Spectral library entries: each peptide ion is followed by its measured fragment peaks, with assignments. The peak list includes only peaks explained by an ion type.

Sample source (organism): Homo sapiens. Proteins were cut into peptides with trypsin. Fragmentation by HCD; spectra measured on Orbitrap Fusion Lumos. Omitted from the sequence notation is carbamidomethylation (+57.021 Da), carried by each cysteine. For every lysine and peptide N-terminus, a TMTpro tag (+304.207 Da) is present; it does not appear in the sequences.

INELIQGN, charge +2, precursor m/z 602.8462
173.056 8% [y2-NH3];
186.087 4% [int(QG)];
190.082 5% [y2];
242.150 6% [int(IQ)];
244.093 2% [int(NE)];
299.171 1% [int(IQG)];
300.130 21% [y3-H2O];
301.114 7% [y3-NH3];
305.214 3% [intact tag];
318.141 6% [y3];
390.303 5% [a1];
418.298 16% [b1];
532.341 16% [b2];
633.389 9% [a3];
661.383 100% [b3];
746.473 15% [a4];
756.456 2% [b4-H2O];
757.441 2% [b4-NH3];
774.467 90% [b4];
859.556 4% [a5];
887.551 23% [b5];
1015.609 3% [b6]
Est. probability: 0.99

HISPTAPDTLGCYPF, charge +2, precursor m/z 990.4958
136.076 9% [immonium Y];
213.087 5% [int(PD)];
263.139 99% [y2];
296.124 14% [int(PDT-H2O)];
314.134 18% [int(PDT)];
331.143 3% [int(LGC)];
399.223 3% [int(ISPT)];
414.278 6% [a1];
426.202 15% [y3];
427.218 6% [int(PDTL)];
442.273 33% [b1];
484.240 6% [int(PDTLG)];
527.363 4% [a2];
555.357 37% [b2];
562.307 18% [b8++];
603.825 39% [b9-H2O++];
612.831 27% [b9++];
624.379 7% [b3-H2O];
642.389 56% [b3];
644.270 5% [int(PDTLGC)];
660.367 12% [b10-H2O++];
669.373 7% [b10++];
688.877 4% [b11-H2O++];
697.883 14% [b11++];
822.479 8% [b5-H2O];
840.489 22% [b5];
883.531 16% [a6];
893.516 18% [b6-H2O];
911.526 100% [b6];
1123.605 15% [b8];
1206.643 6% [b9-H2O];
1224.653 5% [b9];
1309.742 3% [a10];
1337.738 6% [b10];
1394.759 8% [b11];
1526.794 5% [a12];
1554.789 5% [b12]
Est. probability: 0.99

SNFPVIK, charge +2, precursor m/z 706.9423
120.081 5% [immonium F];
305.214 21% [intact tag];
392.246 20% [b1];
451.320 72% [y1];
478.294 4% [a2];
506.289 40% [b2];
564.404 40% [y2];
625.363 42% [a3];
653.358 82% [b3];
663.475 6% [y3];
698.428 8% [precursor-NH3++];
750.410 6% [b4];
760.525 100% [y4];
821.485 10% [a5];
832.458 4% [b5-NH3];
849.479 37% [b5];
907.593 12% [y5];
934.568 8% [a6];
962.563 36% [b6];
1021.634 10% [y6]
Est. probability: 0.99

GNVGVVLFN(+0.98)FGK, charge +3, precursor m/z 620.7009
120.081 30% [immonium F];
235.107 12% [int(FN(+0.98)-CO)];
263.102 7% [int(FN(+0.98))];
305.214 4% [intact tag];
362.236 1% [b1];
376.186 1% [int(LFN(+0.98))];
385.721 2% [y4++];
410.171 1% [int(FN(+0.98)F)];
451.320 19% [y1];
459.256 3% [y5++];
476.279 14% [b2];
508.341 58% [y2];
547.352 2% [a3];
575.347 8% [b3];
632.368 72% [b4];
655.409 22% [y3];
703.441 10% [a5];
731.436 100% [b5];
752.426 4% [y4-H2O];
753.411 2% [y4-NH3];
770.436 41% [y4];
802.510 3% [a6];
830.505 53% [b6];
915.595 1% [a7];
917.504 21% [y5];
943.589 13% [b7];
1030.588 4% [y6]
Est. probability: 0.99

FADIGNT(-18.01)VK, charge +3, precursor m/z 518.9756
120.081 5% [immonium F];
155.118 8% [int(T(-18.01)V-CO)];
183.113 8% [int(T(-18.01)V)];
275.698 2% [y2++];
305.214 11% [intact tag];
374.238 4% [y4++];
424.288 3% [a1];
451.320 100% [y1];
452.283 15% [b1];
523.320 12% [b2];
550.389 12% [y2];
633.426 3% [y3];
638.347 94% [b3];
723.435 3% [a4];
747.468 5% [y4];
751.431 11% [b4];
804.489 7% [y5];
808.452 11% [b5];
922.494 6% [b6]
Est. probability: 0.90